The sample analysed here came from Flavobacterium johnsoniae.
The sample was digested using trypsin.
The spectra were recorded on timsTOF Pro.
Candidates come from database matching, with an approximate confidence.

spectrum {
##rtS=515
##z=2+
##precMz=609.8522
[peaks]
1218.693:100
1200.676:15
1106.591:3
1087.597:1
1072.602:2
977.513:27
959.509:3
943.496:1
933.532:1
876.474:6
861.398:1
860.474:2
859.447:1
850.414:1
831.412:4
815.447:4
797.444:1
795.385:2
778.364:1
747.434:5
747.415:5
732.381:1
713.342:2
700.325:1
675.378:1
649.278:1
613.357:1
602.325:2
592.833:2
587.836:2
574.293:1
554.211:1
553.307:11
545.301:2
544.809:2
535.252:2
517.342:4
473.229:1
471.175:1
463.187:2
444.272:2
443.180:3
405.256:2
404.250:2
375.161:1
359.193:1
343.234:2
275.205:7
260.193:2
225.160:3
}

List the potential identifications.
* IKTETEIEKK	0.99

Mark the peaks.
225.160 is b2-NH3 | 275.205 is y2 | 343.234 is b3 | 359.193 is int(KTE) | 404.250 is y3 | 517.342 is y4 | 553.307 is y9++ | 747.434 is y6 | 797.444 is b7-H2O | 815.447 is b7 | 859.447 is y7-NH3 | 876.474 is y7 | 959.509 is y8-H2O | 977.513 is y8 | 1072.602 is b9 | 1087.597 is y9-H2O | 1218.693 is precursor

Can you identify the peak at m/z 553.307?
Ion y9++ is the peak at m/z 553.307: the last 9 residues (KTETEIEKK), charge 2+.